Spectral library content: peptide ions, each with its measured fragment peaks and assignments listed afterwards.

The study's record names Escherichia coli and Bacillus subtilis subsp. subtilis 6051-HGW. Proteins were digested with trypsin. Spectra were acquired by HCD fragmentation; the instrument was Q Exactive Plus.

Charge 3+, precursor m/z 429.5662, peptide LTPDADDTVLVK
96.778 12
110.072 7
120.081 11
125.107 19
129.102 46 y1-H2O
130.086 58 y1-NH3
136.075 17
142.123 49
147.113 100 y1
152.107 23
169.133 14
173.129 17 internal TV-CO
185.092 30 internal PD-CO
185.165 30 internal VL-CO
187.144 97 a2
201.123 17 internal TV
213.087 62 internal PD
213.159 26 internal VL
215.139 61 b2
221.129 11
228.171 7 y2-H2O
246.181 60 y2
284.124 33 internal PDA
298.141 17
334.649 10
341.017 32
359.028 26
359.265 80 y3
399.151 51 internal PDAD
458.333 50 y4
480.245 13 b5-H2O
514.175 30 internal PDADD
559.382 28 y5
597.212 16
615.226 7 internal PDADDT
674.408 23 y6
696.280 7
842.456 6 y8-H2O
957.477 14
975.489 13
Estimated probability: 0.99